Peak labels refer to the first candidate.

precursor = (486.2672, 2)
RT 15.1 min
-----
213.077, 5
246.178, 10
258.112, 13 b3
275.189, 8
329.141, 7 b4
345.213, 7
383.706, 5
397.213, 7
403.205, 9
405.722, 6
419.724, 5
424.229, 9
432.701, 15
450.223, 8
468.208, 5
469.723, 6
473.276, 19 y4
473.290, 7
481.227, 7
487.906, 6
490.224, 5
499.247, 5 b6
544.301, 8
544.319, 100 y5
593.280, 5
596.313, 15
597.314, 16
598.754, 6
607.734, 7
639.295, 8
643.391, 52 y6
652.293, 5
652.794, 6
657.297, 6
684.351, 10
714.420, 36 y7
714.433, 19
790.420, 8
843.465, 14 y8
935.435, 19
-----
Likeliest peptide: AGEAVAQAVR
Est. probability: 99%
Modified residues: none | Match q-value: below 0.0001 | Observed mass: 970.520 Da | Residues whose order the peaks leave open: A1-G2, Q7-R10

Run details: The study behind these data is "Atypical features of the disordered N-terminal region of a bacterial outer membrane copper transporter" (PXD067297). Sample origin: Caulobacter vibrioides NA1000. Recorded for this sample: strain: NA1000; medium: PYE. The proteins had been digested by trypsin. Spectra were acquired on timsTOF Pro.